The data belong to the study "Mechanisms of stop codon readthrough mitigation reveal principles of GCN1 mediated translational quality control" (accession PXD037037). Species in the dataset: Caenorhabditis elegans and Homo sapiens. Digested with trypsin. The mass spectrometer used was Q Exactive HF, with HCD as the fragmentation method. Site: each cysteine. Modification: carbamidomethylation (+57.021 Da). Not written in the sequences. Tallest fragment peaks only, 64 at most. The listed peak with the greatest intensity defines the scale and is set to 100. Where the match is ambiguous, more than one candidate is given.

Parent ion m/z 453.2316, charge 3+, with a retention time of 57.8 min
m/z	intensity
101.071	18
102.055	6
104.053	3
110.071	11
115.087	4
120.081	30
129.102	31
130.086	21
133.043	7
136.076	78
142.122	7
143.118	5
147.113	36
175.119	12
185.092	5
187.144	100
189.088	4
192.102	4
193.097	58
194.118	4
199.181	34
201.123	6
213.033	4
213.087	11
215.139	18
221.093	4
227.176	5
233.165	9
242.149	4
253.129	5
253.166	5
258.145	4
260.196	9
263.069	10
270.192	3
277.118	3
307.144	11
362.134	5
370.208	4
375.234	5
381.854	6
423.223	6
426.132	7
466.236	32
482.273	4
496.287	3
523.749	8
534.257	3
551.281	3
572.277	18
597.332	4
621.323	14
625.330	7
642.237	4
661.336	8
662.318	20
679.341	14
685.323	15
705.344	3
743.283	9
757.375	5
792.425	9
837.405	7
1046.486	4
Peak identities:
m/z 147.113: y1+
m/z 307.144: y2+
m/z 466.236: y7++
m/z 1046.486: y8+
m/z 523.749: y8++
m/z 572.277: y9++
m/z 381.854: y9+++
m/z 215.139: b2+
m/z 129.102: y1-H2O+
m/z 130.086: y1-NH3+
m/z 187.144: a2+
m/z 679.341: prec++
m/z 482.273: int PDIR
m/z 496.287: int IRPE
m/z 102.055: imm. E
m/z 133.043: imm. C(cam)
Proposed peptide: TIPDIRPEECK
Est. probability: 0.99
Could also be: none
PTMs: only the fixed ones
Molecular formula: C57H96N16O20S
Intensity explained: 39%
Bonds covered: 5 of 10
Protein: Probable N-acetylgalactosaminyltransferase 7 (gly-7, O61397)
Position in protein: 137-147
Organism: Caenorhabditis elegans